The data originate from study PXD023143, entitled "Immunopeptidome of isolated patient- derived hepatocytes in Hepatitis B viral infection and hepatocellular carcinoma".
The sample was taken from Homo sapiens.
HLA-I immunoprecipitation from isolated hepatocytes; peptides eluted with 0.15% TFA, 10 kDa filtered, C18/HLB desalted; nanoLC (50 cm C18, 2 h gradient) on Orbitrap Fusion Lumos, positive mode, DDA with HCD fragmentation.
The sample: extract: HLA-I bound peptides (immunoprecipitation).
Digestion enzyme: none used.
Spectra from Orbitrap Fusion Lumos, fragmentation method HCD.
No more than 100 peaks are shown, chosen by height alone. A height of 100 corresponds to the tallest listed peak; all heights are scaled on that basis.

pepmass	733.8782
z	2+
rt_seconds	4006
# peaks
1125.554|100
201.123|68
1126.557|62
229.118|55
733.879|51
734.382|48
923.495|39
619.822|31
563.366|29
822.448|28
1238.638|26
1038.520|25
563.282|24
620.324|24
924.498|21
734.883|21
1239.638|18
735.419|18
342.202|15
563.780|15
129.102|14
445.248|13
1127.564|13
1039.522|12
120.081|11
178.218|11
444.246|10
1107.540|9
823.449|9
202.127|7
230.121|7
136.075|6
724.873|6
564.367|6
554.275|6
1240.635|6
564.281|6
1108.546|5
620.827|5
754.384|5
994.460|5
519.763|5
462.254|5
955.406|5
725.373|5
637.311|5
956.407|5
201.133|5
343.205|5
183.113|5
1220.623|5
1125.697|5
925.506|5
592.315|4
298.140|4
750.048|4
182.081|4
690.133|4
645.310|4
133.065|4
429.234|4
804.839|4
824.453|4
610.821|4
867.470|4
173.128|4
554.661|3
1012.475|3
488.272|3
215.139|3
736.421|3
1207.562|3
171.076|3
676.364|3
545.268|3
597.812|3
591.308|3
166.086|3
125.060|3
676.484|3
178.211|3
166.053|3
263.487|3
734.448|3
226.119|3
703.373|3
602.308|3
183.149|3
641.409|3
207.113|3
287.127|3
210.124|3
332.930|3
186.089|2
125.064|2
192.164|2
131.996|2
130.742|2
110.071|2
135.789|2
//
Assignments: imm. F (120.081) | a2 (201.123) | a2 iso1 (202.127) | b2 (229.118) | b2 iso1 (230.121) | b3 (342.202) | b3 iso1 (343.205) | b4 (429.234) | y8++ (462.254) | y9++ (519.763) | y10-H2O++ (554.275) | y10++ (563.282) | y4 (563.366) | y10++ iso1 (563.780) | y10++ iso2 (564.281) | y4 iso1 (564.367) | y11-H2O++ (610.821) | y11++ (619.822) | y11++ iso1 (620.324) | y11++ iso2 (620.827) | b6 (645.310) | y12++ (676.364) | precursor-H2O++ (724.873) | precursor-H2O++ iso1 (725.373) | precursor++ (733.879) | precursor++ iso1 (734.382) | precursor++ iso2 (734.883) | y7 (822.448) | y7 iso1 (823.449) | y7 iso2 (824.453) | y8 (923.495) | y8 iso1 (924.498) | y8 iso2 (925.506) | y9 (1038.520) | y9 iso1 (1039.522) | y10-H2O (1107.540) | y10-H2O iso1 (1108.546) | y10 (1125.554) | y10 iso1 (1126.557) | y10 iso2 (1127.564) | b11 (1207.562) | y11-H2O (1220.623) | y11 (1238.638) | y11 iso1 (1239.638) | y11 iso2 (1240.635)
Hits:
#1 DIISDTSGDFRKL (99%)
Modifications: none
Calculated mass: 1465.7413 Da
Cleavages seen: 8 of 12
Order not shown by the fragments: S7-D9, F10-R11, K12-L13